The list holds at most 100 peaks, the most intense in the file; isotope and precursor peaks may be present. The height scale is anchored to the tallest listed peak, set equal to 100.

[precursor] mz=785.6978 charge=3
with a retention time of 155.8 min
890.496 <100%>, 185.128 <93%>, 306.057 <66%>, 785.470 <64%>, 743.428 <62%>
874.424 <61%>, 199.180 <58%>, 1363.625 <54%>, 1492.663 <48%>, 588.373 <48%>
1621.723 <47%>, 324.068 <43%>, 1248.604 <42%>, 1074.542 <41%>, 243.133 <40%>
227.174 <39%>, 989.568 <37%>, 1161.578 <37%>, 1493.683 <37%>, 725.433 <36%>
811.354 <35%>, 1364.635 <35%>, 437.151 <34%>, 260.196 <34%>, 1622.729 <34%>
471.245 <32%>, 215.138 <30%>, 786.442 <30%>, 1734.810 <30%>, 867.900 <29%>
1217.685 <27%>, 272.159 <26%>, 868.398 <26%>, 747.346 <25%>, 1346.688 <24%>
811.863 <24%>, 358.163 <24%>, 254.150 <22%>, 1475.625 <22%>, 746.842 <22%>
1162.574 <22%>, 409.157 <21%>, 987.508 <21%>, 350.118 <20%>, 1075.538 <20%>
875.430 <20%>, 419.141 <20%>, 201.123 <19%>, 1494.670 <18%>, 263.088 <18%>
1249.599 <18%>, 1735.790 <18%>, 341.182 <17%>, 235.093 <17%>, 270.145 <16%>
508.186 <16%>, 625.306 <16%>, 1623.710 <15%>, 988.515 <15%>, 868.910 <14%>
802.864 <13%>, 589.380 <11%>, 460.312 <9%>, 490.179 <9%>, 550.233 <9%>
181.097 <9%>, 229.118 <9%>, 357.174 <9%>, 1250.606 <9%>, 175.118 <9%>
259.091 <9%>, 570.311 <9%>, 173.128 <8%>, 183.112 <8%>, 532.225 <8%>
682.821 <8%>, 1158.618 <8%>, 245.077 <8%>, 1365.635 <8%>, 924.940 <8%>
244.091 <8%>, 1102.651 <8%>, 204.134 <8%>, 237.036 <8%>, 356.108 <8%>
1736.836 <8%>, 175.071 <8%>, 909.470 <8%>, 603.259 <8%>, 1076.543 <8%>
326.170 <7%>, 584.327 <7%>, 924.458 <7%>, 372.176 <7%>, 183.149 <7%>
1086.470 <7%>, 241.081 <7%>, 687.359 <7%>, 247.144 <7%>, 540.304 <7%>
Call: ALSSC(+45.99)ILEEDSSSLC(+45.99)HGASLLK
Estimated confidence: very high, 99%
Runners-up: nothing close
PTMs: methylthio (MMTS) blocking on C5 and methylthio (MMTS) blocking on C15
Theoretical neutral mass: 2354.0626 Da
From protein: ADP-ribosylation factor guanine nucleotide-exchange factor SEC7 (SEC7, P11075)
Organism: Saccharomyces cerevisiae
Neutral mass: 2354.072 Da
Residues whose order the peaks leave open: A1-L2, S4-C5, G17-A18, S19-L20, L21-K22
Assignments: 260.196 y2, 460.312 y4, 588.373 y6, 725.433 y7, 874.424 y8, 987.508 y9, 1074.542 y10, 1161.578 y11, 1248.604 y12, 1363.625 y13, 1492.663 y14, 746.842 y14++, 1621.723 y15, 811.354 y15++, 1734.810 y16, 867.900 y16++, 924.458 y17++, 185.128 b2, 272.159 b3, 508.186 b5, 1475.625 y14-NH3, 254.150 b3-H2O, 341.182 b4-H2O, 490.179 b5-H2O, 603.259 b6-H2O, 173.128 internal-LS-CO, 175.071 internal-SS, 183.112 internal-LS-H2O, 199.180 internal-IL-CO, 201.123 internal-LS, 215.138 internal-LE-CO, 227.174 internal-IL, 235.093 internal-C(+45.99)I-CO, 237.036 internal-SC(+45.99), 241.081 internal-EE-H2O, 243.133 internal-LE, 245.077 internal-ED, 259.091 internal-EE, 263.088 internal-C(+45.99)I, 306.057 internal-SSC(+45.99)-H2O, 324.068 internal-SSC(+45.99), 350.118 internal-SC(+45.99)I, 372.176 internal-LEE, 419.141 internal-EDSS, 437.151 internal-LSSC(+45.99), 589.380 y6 M+1, 747.346 y14++ M+1, 811.863 y15++ M+1, 868.398 y16++ M+1, 875.430 y8 M+1, 988.515 y9 M+1, 1075.538 y10 M+1, 1076.543 y10 M+2, 1162.574 y11 M+1, 1249.599 y12 M+1, 1250.606 y12 M+2, 1364.635 y13 M+1, 1365.635 y13 M+2, 1622.729 y15 M+1

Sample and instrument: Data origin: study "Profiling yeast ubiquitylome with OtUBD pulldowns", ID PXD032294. Biological source: Saccharomyces cerevisiae. Sample conditions: material: whole cell lysate, affinity pulldown eluate; medium: YPD; time: mid-exponential phase. Protease: trypsin. Note that the instrument was Q Exactive.